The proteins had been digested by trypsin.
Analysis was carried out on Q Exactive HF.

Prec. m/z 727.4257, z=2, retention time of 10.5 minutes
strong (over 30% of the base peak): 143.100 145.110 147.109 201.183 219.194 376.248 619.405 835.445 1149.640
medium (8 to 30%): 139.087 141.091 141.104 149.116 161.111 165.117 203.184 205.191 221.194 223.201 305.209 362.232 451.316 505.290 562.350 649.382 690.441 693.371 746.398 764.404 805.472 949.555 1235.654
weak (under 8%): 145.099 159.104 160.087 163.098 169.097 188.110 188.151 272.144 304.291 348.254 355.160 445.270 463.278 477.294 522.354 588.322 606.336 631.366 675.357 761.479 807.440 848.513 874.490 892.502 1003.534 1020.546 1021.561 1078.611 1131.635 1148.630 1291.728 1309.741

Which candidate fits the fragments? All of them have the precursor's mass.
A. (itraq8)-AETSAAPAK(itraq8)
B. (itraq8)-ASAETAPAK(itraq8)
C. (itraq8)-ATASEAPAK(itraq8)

Choose A, (itraq8)-AETSAAPAK(itraq8). Totals of matched b and y ions: 15 for A, 10 for B and 10 for C.

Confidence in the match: near certain, 99%
Annotation: 451.316 = y1 +K(itraq8) | 522.354 = y2 +A | 619.405 = y3 +P | 690.441 = y4 +A | 761.479 = y5 +A | 848.513 = y6 +S | 949.555 = y7 +T | 1078.611 = y8 +E | 376.248 = b1 +(itraq8)-A | 505.290 = b2 +E | 606.336 = b3 +T | 693.371 = b4 +S | 764.404 = b5 +A | 835.445 = b6 +A | 1003.534 = b8 +PA | 588.322 = b3-H2O | 675.357 = b4-H2O | 746.398 = b5-H2O | 348.254 = a1 | 477.294 = a2 | 305.209 = cleaved tag